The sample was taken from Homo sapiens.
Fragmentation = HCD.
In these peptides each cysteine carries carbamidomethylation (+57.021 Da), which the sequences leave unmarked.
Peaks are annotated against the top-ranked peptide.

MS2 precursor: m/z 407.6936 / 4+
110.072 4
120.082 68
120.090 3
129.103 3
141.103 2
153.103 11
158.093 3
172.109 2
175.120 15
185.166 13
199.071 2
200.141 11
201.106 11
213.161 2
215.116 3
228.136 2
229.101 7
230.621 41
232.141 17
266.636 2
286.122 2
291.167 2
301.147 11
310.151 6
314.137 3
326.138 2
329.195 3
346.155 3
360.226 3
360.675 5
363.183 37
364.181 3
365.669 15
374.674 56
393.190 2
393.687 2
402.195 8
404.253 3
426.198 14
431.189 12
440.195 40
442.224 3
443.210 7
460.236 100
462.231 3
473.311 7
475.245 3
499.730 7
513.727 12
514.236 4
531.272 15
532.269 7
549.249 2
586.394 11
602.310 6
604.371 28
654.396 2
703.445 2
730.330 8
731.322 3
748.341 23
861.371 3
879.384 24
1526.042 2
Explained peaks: {"imm H": 110.072, "imm F": 120.082, "y1-17": 158.093, "y1": 175.120, "internal PM-28": 201.106, "y2-17": 215.116, "internal PM": 229.101, "y4^2": 230.621, "y2": 232.141, "b5^2": 266.636, "internal PMG": 286.122, "b6-18^2": 301.147, "b6^2": 310.151, "y3-17": 346.155, "y3": 363.183, "b7-18^2": 365.669, "b7^2": 374.674, "b8-18^2": 431.189, "b8^2": 440.195, "y4-18": 442.224, "y4-17": 443.210, "y4": 460.236, "b4": 475.245, "b9^2": 513.727, "y5": 531.272, "b5": 532.269, "b10^2": 549.249, "y6": 602.310, "b7-18": 730.330, "b7": 748.341, "b8-18": 861.371, "b8": 879.384}
Likeliest peptide: HSHLGSEMFAAPMGR
Posterior probability: 0.99
Mods: none; Monoisotopic mass: 1626.7395 Da; Bond coverage: 11 of 14; Taxon: Homo sapiens; Measured neutral mass: 1626.745 Da; Residues whose order the peaks leave open: H1-L4